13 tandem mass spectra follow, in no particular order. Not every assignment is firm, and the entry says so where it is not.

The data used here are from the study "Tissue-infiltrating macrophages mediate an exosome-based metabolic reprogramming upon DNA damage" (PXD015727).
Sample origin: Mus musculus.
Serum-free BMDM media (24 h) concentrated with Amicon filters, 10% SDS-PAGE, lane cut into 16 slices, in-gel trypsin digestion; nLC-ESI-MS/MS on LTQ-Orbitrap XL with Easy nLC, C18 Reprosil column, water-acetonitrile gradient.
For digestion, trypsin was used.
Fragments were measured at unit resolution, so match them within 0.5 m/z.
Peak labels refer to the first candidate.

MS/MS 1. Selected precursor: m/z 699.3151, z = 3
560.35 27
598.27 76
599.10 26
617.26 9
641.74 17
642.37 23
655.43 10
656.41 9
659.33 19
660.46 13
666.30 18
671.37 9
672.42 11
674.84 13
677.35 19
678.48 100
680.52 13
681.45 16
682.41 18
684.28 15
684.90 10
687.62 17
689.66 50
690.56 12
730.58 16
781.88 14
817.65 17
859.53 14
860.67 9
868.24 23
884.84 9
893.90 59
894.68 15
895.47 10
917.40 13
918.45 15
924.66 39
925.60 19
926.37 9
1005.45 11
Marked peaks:
  560.35 y4
  659.33 y5
  730.58 y6
  859.53 y7
  781.88 y12^2
  817.65 y13^2
  868.24 y14^2
  924.66 y15^2
  671.37 b6
  860.67 y7 iso1
Match: TM(ox)LTAHDC(cam)YQEAVTHFR
Est. probability: 99%
Protein: Legumain (Lgmn, O89017)

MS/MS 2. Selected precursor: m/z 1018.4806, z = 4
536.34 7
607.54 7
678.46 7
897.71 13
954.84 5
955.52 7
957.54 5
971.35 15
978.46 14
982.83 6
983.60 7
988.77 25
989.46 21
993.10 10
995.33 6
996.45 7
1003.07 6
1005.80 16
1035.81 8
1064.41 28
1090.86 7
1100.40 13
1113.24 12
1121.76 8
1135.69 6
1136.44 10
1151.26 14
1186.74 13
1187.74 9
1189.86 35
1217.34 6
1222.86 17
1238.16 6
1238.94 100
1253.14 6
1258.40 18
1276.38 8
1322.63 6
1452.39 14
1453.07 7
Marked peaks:
  897.71 y16^2
  971.35 y17^2
  1035.81 y18^2
  1100.40 y19^2
  1135.69 y20^2
  954.84 y25^3
  988.77 y26^3
  1113.24 y29^3
  1151.26 y30^3
  995.33 b9
  978.46 b9-NH3
Match: SGTIFDNFLITNDEAYAEEFGNETWGVTKAAEKQM(ox)K
Est. probability: 90%
Protein: Calreticulin (Calr, P14211)

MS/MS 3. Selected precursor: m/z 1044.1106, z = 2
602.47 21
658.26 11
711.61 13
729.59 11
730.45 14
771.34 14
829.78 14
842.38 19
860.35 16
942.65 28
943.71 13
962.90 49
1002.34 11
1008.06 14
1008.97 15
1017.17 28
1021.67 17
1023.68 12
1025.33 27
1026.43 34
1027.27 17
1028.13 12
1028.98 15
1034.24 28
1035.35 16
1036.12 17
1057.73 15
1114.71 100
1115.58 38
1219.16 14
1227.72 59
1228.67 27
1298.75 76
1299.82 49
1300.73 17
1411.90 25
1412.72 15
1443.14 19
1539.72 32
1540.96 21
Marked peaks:
  602.47 y6
  730.45 y7
  942.65 y9
  1057.73 y10
  1114.71 y11
  1227.72 y12
  1298.75 y13
  1411.90 y14
  943.71 y9 iso1
  1115.58 y11 iso1
  1228.67 y12 iso1
  1299.82 y13 iso1
  1412.72 y14 iso1
Match: LSSFIGAIAIGDLVKSTLGPK
Est. probability: 99%
Protein: T-complex protein 1 subunit beta (Cct2, P80314)

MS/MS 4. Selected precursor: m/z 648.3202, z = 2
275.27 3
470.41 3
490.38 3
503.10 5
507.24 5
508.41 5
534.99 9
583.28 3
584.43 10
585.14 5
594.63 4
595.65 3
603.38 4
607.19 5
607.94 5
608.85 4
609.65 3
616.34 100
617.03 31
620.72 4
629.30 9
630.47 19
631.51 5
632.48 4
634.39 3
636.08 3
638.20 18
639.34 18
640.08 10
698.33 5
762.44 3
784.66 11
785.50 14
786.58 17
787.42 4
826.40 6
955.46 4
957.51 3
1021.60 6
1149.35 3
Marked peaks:
  275.27 y2
  698.33 y5
  826.40 y6
  955.46 y7
  534.99 y8^2
  470.41 b4
  1021.60 b8
  639.34 precursor-H2O^2
Match: LNLEKM(ox)M(ox)EQK
Est. probability: 90%
Protein: Dihydrolipoyl dehydrogenase, mitochondrial (Dld, O08749)

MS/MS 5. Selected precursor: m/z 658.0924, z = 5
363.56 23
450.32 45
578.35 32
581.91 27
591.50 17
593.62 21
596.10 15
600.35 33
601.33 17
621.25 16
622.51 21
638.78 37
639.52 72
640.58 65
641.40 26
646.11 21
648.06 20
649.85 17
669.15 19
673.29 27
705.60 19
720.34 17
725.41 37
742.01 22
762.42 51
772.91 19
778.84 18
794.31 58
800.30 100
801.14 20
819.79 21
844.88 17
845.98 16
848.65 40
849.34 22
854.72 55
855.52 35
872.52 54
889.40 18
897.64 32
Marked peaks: none
Match: unidentified

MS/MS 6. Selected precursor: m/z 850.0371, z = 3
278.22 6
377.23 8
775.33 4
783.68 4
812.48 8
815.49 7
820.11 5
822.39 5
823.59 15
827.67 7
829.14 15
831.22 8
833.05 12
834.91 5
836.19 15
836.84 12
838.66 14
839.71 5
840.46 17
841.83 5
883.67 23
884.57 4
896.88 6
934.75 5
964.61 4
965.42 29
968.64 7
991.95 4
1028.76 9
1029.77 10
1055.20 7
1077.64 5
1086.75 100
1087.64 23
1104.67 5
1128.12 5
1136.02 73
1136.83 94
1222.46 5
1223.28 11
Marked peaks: none
Match: no peptide assigned

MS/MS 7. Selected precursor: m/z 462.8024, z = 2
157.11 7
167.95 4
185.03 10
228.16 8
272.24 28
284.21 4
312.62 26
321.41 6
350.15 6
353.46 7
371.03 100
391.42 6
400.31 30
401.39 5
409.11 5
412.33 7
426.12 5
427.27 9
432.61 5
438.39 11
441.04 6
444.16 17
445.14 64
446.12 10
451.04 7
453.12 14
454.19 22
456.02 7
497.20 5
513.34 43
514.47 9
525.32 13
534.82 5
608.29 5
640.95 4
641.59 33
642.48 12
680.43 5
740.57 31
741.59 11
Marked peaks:
  272.24 y2
  400.31 y3
  513.34 y4
  641.59 y5
  321.41 y5^2
  740.57 y6
  371.03 y6^2
  427.27 y7^2
  185.03 b2
  284.21 b3
  412.33 b4
  525.32 b5
  454.19 precursor-H2O^2
  401.39 y3 iso1
  514.47 y4 iso1
  642.48 y5 iso1
  741.59 y6 iso1
Match: AIVQLKPR
Est. probability: 95%
Protein: Plectin (Plec, Q9QXS1)

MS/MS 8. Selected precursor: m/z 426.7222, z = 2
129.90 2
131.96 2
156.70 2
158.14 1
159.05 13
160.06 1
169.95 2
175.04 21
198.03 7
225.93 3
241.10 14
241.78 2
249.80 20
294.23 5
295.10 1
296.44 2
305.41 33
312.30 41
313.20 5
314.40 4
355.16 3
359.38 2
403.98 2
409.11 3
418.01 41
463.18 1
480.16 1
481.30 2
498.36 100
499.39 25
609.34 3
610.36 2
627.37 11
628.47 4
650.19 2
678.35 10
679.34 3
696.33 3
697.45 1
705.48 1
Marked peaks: none
Match: unidentified

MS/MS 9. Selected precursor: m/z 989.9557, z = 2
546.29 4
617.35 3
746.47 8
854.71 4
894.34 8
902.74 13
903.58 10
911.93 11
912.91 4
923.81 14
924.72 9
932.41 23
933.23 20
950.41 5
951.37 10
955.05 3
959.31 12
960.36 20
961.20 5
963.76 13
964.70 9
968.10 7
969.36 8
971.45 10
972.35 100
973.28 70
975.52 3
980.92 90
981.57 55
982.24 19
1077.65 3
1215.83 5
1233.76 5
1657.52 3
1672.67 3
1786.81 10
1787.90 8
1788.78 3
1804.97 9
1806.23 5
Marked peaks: none
Match: unknown

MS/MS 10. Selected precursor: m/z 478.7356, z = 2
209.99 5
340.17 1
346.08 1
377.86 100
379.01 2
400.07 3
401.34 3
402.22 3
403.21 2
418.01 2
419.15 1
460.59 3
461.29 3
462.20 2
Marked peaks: none
Match: unknown

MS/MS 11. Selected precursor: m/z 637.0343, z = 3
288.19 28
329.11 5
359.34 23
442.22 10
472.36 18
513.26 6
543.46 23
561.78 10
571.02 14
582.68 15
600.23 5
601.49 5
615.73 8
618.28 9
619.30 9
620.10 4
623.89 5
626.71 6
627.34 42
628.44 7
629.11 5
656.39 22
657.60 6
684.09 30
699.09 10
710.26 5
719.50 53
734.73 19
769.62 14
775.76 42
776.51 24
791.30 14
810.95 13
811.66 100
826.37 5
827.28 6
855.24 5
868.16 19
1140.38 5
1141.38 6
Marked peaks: none
Match: no reliable match

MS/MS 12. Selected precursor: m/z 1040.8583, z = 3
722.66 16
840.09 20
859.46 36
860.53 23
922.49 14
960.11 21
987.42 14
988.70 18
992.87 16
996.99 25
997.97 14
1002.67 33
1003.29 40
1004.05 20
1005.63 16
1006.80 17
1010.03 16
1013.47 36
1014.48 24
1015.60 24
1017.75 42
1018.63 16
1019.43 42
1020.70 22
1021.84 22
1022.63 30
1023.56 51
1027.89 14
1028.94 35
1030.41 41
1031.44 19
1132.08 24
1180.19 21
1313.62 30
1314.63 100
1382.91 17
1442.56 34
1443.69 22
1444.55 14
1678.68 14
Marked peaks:
  859.46 y7
  987.42 y8
  1442.56 y13
  1313.62 y24^2
  960.11 y26^3
  1678.68 b15
  840.09 b15^2
  1180.19 y21^2 or b22^2
  860.53 y7 iso1
  1443.69 y13 iso1
Match: DKNHPAVVMWSVANEPSSALKPAAYYFK
Est. probability: 60%

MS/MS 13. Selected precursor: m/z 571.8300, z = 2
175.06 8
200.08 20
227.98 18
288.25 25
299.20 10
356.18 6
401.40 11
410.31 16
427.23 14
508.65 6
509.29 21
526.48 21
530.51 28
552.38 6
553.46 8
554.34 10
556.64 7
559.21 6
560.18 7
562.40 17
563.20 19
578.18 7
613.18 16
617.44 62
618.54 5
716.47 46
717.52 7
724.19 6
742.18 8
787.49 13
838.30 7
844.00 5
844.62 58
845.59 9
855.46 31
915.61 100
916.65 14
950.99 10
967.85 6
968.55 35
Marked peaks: none
Match: unknown